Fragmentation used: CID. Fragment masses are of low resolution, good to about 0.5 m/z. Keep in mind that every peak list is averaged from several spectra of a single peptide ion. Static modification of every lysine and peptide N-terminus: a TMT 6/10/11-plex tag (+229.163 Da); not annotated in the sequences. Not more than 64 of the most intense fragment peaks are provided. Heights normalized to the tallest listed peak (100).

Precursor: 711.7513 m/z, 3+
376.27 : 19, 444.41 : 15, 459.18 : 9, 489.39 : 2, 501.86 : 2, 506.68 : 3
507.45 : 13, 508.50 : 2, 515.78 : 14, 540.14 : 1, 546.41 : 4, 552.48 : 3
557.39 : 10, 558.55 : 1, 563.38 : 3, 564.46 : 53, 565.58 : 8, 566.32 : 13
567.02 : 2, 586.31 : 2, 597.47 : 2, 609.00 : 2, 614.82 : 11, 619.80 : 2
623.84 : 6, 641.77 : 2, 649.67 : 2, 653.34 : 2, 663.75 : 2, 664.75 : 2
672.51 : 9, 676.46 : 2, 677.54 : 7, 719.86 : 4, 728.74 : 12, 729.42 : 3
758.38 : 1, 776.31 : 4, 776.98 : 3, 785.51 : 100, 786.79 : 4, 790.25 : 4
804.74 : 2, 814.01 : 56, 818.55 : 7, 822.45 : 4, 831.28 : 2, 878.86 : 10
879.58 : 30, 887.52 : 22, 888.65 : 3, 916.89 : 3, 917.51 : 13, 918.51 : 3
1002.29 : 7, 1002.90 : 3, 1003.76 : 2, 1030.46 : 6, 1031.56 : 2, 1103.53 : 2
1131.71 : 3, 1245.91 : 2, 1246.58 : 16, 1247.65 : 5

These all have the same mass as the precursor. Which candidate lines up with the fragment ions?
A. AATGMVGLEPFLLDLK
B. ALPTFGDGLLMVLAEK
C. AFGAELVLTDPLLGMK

(C)
In terms of matched b and y ions, the counts are 4 for A, 2 for B and 18 for C.

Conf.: 99%
Identified fragments: 376.27 -> y1, 507.45 -> y2, 564.46 -> y3, 677.54 -> y4, 887.52 -> y6, 444.41 -> y6^2, 1103.53 -> y8, 552.48 -> y8^2, 609.00 -> y9^2, 818.55 -> b6, 917.51 -> b7, 459.18 -> b7^2, 1030.46 -> b8, 515.78 -> b8^2, 1131.71 -> b9, 566.32 -> b9^2, 1246.58 -> b10, 623.84 -> b10^2, 672.51 -> b11^2, 728.74 -> b12^2, 785.51 -> b13^2, 814.01 -> b14^2, 879.58 -> b15^2, 546.41 -> y3-18, 557.39 -> b9-18^2, 614.82 -> b10-18^2, 508.50 -> y2 iso1, 565.58 -> y3 iso1, 888.65 -> y6 iso1, 918.51 -> b7 iso1, 1031.56 -> b8 iso1, 1247.65 -> b10 iso1